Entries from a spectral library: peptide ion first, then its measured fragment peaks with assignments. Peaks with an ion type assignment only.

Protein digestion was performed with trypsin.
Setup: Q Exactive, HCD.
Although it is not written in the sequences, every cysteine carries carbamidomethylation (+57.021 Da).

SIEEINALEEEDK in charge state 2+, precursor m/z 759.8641
183.1136   0.05 = b2-H2O
185.1281   0.07 = internal AL
186.0876   0.09 = internal NA
201.1236   0.92 = b2
215.1407   0.13 = internal IE-CO
228.1347   0.23 = internal IN
231.0983   0.26 = internal EE-CO
241.0823   0.54 = internal EE-H2O
243.1339   0.33 = internal IE
259.0930   0.77 = internal EE
262.1401   0.46 = y2
299.1725   0.38 = internal INA
312.1554   0.16 = b3-H2O
330.1660   0.38 = b3
339.1671   0.16 = internal EIN-H2O
354.1661   0.08 = internal IEE-H2O
356.1098   0.06 = internal EED-H2O
357.1781   0.07 = internal EIN
370.1274   0.07 = internal EEE-H2O
372.1789   0.33 = internal IEE
373.1721   0.44 = y3-H2O
374.1216   0.06 = internal EED
388.1364   0.06 = internal EEE
391.1838   0.24 = y3
428.2142   0.25 = internal EINA
431.2128   0.04 = a4
441.2005   0.15 = b4-H2O
459.2086   0.33 = b4
502.2171   0.39 = y4-H2O
520.2266   0.48 = y4
631.2544   0.32 = y5-H2O
649.2676   0.71 = y5
762.3514   0.59 = y6
833.3895   0.59 = y7
930.4123   0.18 = y8-NH3
947.4331   1.00 = y8
1060.5170   0.40 = y9
1189.5601   0.35 = y10
1318.6031   0.30 = y11
Probability: 0.99

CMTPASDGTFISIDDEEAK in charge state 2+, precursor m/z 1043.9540
201.1240   0.10 = y2-NH3
218.1504   0.18 = y2
264.0846   0.42 = a2
270.1452   0.08 = internal TPA
292.0792   0.56 = b2
329.1832   0.10 = y3-H2O
347.1950   0.15 = y3
371.1596   0.12 = internal PASD
393.1260   0.92 = b3
458.2253   0.12 = y4-H2O
591.2637   0.38 = y5
706.2909   0.44 = y6
906.4021   1.00 = y8
1019.4908   0.38 = y9
1166.5577   0.20 = y10
1324.6375   0.16 = y12
1694.7701   0.16 = y16
Probability: 0.99

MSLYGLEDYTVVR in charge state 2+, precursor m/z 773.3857
191.0843   0.12 = a2
201.0695   0.25 = b2-H2O
201.1234   0.09 = internal SL
219.0802   0.25 = b2
221.0919   0.08 = internal YG
249.1606   0.15 = internal LY-CO
257.1609   0.07 = y2-NH3
274.1873   0.12 = y2
277.1552   0.07 = internal LY
314.1535   0.54 = b3-H2O
332.1660   0.13 = b3
334.1766   0.08 = internal LYG
415.1841   0.03 = internal GLED
474.3026   0.09 = y4
637.3676   0.67 = y5
752.3945   0.32 = y6
863.4195   0.04 = y7-H2O
881.4371   0.45 = y7
994.5259   0.23 = y8
1033.5267   0.08 = y9-H2O
1051.5431   1.00 = y9
1214.6080   0.50 = y10
1327.6898   0.04 = y11
Probability: 0.99